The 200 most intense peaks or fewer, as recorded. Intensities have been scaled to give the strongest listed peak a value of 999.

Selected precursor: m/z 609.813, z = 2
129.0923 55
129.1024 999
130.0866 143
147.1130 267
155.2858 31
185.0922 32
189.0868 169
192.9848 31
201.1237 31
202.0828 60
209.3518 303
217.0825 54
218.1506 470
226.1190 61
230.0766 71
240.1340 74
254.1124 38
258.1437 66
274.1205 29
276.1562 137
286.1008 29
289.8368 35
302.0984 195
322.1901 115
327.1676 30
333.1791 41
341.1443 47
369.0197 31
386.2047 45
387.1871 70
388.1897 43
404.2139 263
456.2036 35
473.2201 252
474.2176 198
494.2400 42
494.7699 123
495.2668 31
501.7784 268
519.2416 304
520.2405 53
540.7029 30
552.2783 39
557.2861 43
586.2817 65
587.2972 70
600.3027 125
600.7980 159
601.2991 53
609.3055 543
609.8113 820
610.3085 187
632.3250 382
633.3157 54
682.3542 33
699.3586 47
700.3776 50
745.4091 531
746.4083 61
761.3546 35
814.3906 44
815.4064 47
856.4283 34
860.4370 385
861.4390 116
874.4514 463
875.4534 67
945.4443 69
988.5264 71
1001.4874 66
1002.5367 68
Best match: SEKELIDADAK 0.99
PTMs: none; Molecular formula: C51H87N13O21; Calculated monoisotopic mass: 1217.6139 Da; Matched intensity: 68%; Protein: Probable manganese-dependent inorganic pyrophosphatase (ppaC, A0A3Q8CYC6); Protein positions: 194-204; Observed mass: 1217.611 Da; Residues the ladder does not order: S1-E2
Interpreted peaks: y1-H2O (129.10), precursor²⁺ (609.81), y7 (745.41), y2 (218.15), y8 (874.45), y6 (632.33), y5 (519.24), y9²⁺ (501.78), y1 (147.11), y4 (404.21), b4 (474.22), DAD internal (302.10), precursor²⁺ isotope (610.31), a2 (189.09), precursor-H2O²⁺ (600.80), y1-NH3 (130.09), EK-H2O internal (240.13), b5 (587.30), y4-NH3 (387.19), y9 (1002.54), y8 isotope (875.45), EK internal (258.14), b9 (1001.49), y7 isotope (746.41), b2 (217.08), y5 isotope (520.24), precursor-H2O²⁺ isotope (601.30), b6 (700.38), b7 (815.41), y4-H2O (386.20), y10-H2O²⁺ (557.29), y3 (333.18), b4-H2O (456.20), y8-H2O (856.43), y2-NH3 (201.12), b3-H2O (327.17)

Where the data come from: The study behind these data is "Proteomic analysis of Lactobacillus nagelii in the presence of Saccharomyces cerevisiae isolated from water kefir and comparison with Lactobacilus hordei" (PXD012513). Recorded for this sample: organism: Liquorilactobacillus hordei; strain: TMW 1.1822; material: whole culture cells; treatment: none (single culture); time: 10 hour; medium: water kefir medium. For digestion, trypsin was used. Fragmentation by HCD; spectra measured on Q Exactive HF.